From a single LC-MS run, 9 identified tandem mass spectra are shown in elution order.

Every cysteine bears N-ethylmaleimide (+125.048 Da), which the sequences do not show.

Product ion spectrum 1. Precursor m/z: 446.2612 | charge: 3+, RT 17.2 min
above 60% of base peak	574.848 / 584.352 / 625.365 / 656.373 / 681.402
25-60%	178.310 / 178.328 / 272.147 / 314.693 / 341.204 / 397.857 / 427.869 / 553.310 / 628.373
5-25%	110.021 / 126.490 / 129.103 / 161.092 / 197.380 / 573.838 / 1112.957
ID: STTRPIPPRPSK (prob. 0.90)
Annotation: {"y5+": 584.352, "y6+": 681.402, "b6+": 656.373, "y10++": 574.848, "y11++": 625.365, "y6++": 341.204, "b5++": 272.147, "a6+": 628.373, "a2+": 161.092, "y1-H2O+": 129.103}

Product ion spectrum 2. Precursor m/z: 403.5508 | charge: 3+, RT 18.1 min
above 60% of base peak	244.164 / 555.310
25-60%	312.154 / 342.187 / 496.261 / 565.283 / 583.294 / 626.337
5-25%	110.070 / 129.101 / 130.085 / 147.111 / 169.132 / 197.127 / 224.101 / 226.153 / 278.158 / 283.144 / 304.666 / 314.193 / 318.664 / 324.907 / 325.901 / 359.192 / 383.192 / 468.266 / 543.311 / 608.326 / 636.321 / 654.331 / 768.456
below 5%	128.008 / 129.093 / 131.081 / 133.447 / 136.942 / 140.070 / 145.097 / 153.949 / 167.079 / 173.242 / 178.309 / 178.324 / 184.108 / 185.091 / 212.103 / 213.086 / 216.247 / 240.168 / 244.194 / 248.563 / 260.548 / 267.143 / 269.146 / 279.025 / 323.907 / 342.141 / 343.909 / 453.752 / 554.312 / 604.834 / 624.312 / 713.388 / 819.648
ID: RGGAPGSAPVDPK (prob. 0.99)
Annotation: {"y2+": 244.164, "y5+": 555.310, "internal PVD": 312.154, "b4+": 342.187, "b7-H2O+": 565.283, "b7+": 583.294, "a8+": 626.337, "b6+": 496.261, "b8+": 654.331, "y1-H2O+": 129.101, "a4+": 314.193, "y2-H2O+": 226.153, "b8-H2O+": 636.321, "y1+": 147.111, "b7-H2O++": 283.144, "internal PV-CO": 169.132, "y3+": 359.192, "internal APVD": 383.192, "y1-NH3+": 130.085, "y5++": 278.158, "b8-H2O++": 318.664, "a6+": 468.266, "internal PV": 197.127, "internal DP": 213.086, "internal DP-CO": 185.091, "y7+": 713.388}

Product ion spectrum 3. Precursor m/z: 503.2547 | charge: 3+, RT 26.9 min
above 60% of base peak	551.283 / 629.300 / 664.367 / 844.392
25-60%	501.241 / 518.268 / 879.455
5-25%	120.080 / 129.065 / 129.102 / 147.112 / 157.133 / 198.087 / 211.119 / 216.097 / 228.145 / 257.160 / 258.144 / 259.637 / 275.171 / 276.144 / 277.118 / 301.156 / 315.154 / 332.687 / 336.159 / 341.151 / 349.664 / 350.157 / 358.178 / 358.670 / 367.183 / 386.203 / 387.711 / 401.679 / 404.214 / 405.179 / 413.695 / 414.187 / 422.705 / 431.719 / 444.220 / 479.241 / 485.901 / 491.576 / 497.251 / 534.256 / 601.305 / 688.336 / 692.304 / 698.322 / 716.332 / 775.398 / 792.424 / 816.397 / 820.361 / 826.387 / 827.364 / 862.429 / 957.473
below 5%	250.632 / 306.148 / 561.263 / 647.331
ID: ARTDGQSQIFEQK (prob. 0.99)
Annotation: {"y4+": 551.283, "y5+": 664.367, "b6+": 629.300, "b8+": 844.392, "b5+": 501.241, "y7+": 879.455, "y6-NH3+": 775.398, "b7-H2O++": 349.664, "b7+": 716.332, "y2+": 275.171, "b4+": 444.220, "y2-NH3+": 258.144, "y3-H2O+": 386.203, "b7-H2O+": 698.322, "y6+": 792.424, "internal FEQ": 405.179, "y3+": 404.214, "b6++": 315.154, "internal QS": 216.097, "b7++": 358.670, "b8-H2O++": 413.695, "y2-H2O+": 257.160, "immonium F": 120.080, "b8-NH3+": 827.364, "a6+": 601.305, "b9+": 957.473, "b8-H2O+": 826.387, "b7-NH3++": 350.157, "y1+": 147.112, "y6-H2O++": 387.711, "y1-H2O+": 129.102, "internal FE": 277.118, "y7-NH3+": 862.429, "y4-NH3+": 534.256, "b2+": 228.145, "precursor-H2O+++": 497.251, "y4++": 276.144, "a7+": 688.336, "y5++": 332.687, "b8-NH3++": 414.187, "b2-NH3+": 211.119, "internal QS-H2O": 198.087, "a8+": 816.397, "b9++": 479.241, "y7-NH3++": 431.719, "b6-H2O++": 306.148}

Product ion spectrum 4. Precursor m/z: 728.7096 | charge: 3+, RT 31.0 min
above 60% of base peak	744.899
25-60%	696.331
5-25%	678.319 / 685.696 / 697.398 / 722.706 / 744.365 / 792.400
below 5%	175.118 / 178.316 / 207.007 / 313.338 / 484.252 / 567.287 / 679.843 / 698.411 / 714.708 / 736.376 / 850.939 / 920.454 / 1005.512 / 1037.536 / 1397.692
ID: EPTRPDPPTRPQDPSPAAVR (prob. 0.90)
Annotation: {"y14++": 744.899, "b6+": 696.331, "y7+": 697.398, "precursor-H2O+++": 722.706, "y19+++": 685.696, "b13++": 744.365, "b6-H2O+": 678.319, "internal PTRPD": 567.287, "y1+": 175.118, "y10+": 1037.536, "y16++": 850.939, "b19++": 1005.512, "b17++": 920.454, "b4+": 484.252}

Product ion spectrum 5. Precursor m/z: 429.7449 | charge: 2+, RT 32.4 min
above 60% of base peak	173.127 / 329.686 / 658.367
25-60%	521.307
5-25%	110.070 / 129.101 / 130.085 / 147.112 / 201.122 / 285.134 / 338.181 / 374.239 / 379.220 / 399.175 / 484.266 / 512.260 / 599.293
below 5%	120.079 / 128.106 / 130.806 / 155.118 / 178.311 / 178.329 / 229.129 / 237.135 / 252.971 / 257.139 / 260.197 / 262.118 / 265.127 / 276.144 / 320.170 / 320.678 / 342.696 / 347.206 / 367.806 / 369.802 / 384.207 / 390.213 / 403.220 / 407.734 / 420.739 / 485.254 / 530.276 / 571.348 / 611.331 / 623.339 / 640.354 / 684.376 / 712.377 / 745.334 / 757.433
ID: TVHFGGLK (prob. 0.99)
Annotation: {"y6++": 329.686, "a2+": 173.127, "y6+": 658.367, "y5+": 521.307, "immonium H": 110.070, "y4+": 374.239, "b3+": 338.181, "y1+": 147.112, "y1-H2O+": 129.101, "y1-NH3+": 130.085, "b2+": 201.122, "y7++": 379.220, "internal HF": 285.134, "b6+": 599.293, "internal HFGG": 399.175, "b7+": 712.377, "b3-H2O+": 320.170, "precursor-H2O++": 420.739, "internal HF-CO": 257.139, "y2+": 260.197, "internal VH": 237.135, "internal FGG": 262.118, "y7+": 757.433, "b4+": 485.254, "immonium F": 120.079}

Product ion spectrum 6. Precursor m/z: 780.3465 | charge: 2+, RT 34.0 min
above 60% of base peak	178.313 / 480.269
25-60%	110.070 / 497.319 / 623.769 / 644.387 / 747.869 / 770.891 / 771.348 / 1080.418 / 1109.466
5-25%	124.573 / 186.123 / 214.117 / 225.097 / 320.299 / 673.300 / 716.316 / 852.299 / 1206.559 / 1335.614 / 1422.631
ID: HSEYGYDLDPAHR (prob. 0.90)
Annotation: {"y4+": 480.269, "immonium H": 110.070, "precursor-H2O++": 771.348, "b9+": 1080.418, "y12+": 1422.631, "b2+": 225.097, "y11+": 1335.614, "y10+": 1206.559}

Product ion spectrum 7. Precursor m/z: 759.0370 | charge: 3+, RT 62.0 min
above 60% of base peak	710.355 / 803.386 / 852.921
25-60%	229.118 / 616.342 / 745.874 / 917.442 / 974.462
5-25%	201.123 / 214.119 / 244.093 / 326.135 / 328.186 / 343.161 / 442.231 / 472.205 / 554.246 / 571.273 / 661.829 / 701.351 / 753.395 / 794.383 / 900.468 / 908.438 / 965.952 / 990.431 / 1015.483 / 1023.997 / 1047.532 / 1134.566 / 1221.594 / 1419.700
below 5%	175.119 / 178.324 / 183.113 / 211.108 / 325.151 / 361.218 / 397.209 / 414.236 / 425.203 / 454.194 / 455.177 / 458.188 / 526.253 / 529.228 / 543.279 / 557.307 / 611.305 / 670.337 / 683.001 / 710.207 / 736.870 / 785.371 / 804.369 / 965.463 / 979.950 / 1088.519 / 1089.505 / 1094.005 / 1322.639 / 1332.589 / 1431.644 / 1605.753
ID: VEVNEVDAPTSSFFHPSASVR (prob. 0.99)
Annotation: {"y15++": 803.386, "y13++": 710.355, "y16++": 852.921, "b2+": 229.118, "y14++": 745.874, "y18++": 974.462, "y6+": 616.342, "y17++": 917.442, "y19++": 1023.997, "y7+": 753.395, "internal EVN": 343.161, "y13+": 1419.700, "a2+": 201.123, "b5+": 571.273, "y8+": 900.468, "internal NE": 244.093, "y17-H2O++": 908.438, "y10+": 1134.566, "y9+": 1047.532, "internal EVNE": 472.205, "b4+": 442.231, "b3+": 328.186, "internal VN": 214.119, "y12++": 661.829, "b5-NH3+": 554.246, "y18-NH3++": 965.952, "y11+": 1221.594, "y15-H2O++": 794.383, "y13-H2O++": 701.351, "y19-NH3++": 1015.483, "y12+": 1322.639, "b4-NH3+": 425.203, "y11++": 611.305, "y15+": 1605.753, "b6+": 670.337, "y1+": 175.119, "internal EVN-H2O": 325.151, "y14-H2O++": 736.870, "a5+": 543.279, "internal NEVD": 458.188, "b2-H2O+": 211.108, "b7+": 785.371, "y19+++": 683.001, "y3+": 361.218, "y18-H2O++": 965.463, "a4+": 414.236, "y20++": 1088.519}

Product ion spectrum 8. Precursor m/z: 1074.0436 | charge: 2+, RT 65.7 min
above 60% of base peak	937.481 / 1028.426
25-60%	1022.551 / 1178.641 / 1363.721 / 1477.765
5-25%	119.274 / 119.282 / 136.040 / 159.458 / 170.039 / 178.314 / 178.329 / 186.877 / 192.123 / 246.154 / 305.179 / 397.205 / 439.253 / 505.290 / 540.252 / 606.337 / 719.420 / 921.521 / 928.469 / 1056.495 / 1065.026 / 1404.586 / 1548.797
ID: DGTPDLANGQGVTTTITTVTGK (prob. 0.90)
Annotation: {"y19++": 937.481, "y12+": 1178.641, "y15+": 1477.765, "y14+": 1363.721, "y10+": 1022.551, "y3+": 305.179, "y6+": 606.337, "y16+": 1548.797, "precursor-H2O++": 1065.026, "internal PDLA": 397.205, "y7+": 719.420, "y5+": 505.290, "y19-H2O++": 928.469}

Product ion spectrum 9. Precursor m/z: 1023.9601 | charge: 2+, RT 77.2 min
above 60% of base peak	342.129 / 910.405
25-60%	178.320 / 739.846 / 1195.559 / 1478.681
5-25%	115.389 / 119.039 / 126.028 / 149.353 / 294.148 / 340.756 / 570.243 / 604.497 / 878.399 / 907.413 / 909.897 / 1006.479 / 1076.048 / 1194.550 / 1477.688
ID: LDPEDPWGMVGQADELM(ox)K (prob. 0.90)
Annotation: {"b8+": 910.405, "internal DPE": 342.129, "y13+": 1477.688, "y8+": 907.413, "y9+": 1006.479, "y16++": 909.897, "b5+": 570.243, "y11+": 1194.550, "y2+": 294.148}

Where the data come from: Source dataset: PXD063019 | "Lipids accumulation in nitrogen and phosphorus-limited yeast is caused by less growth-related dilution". The study's record names Yarrowia lipolytica and Rhodotorula toruloides. Sample conditions: strain: IFO0880; material: cells; method: label-free data-dependent acquisition, Orbitrap Fusion Lumos. Protein cleavage by trypsin. MS2 fragmentation method: HCD.